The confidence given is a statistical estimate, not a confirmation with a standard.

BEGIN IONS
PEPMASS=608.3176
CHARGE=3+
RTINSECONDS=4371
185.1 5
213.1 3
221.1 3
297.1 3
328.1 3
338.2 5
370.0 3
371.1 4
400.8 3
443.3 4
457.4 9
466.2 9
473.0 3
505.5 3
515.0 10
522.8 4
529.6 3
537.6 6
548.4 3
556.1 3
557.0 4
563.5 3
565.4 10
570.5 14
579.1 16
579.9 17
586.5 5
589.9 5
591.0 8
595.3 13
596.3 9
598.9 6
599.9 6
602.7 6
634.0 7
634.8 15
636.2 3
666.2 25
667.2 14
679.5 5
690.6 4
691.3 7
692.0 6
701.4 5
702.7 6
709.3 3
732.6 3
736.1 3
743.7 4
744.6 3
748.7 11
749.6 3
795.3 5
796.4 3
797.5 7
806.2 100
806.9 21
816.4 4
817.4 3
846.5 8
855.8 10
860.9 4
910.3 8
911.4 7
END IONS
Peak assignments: 338.2 y2 | 466.2 y3 | 595.3 y4 | 666.2 y5 | 795.3 y6 | 910.3 y7 | 748.7 y10^2+ | 806.2 y11^2+ | 855.8 y12^2+ | 213.1 b2 | 328.1 b3 | 443.3 b4 | 457.4 b6^2+ | 515.0 b7^2+ | 579.1 b8^2+ | 679.5 b10^2+ | 185.1 a2 | 667.2 y5 M+1 | 796.4 y6 M+1
Putative IDs:
1. IVDDLK[+229.1629]DEAEQYR | high, 99%
Monoisotopic mass: 1821.9311 Da | Precursor error: -0.1 ppm | Matched intensity: 50% | Protein's organism: Homo sapiens

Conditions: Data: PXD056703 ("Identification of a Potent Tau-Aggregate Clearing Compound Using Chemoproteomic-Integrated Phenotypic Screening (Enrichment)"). Derived from Homo sapiens. Experimental condition: strain: SH-SY5Y; material: cell lysate; extract: streptavidin enrichment of probe-labelled proteins. Digestion was done with trypsin. Fragmentation by CID; spectra measured on Orbitrap Fusion Lumos. Low-resolution MS/MS; allow 0.5 m/z on fragment masses.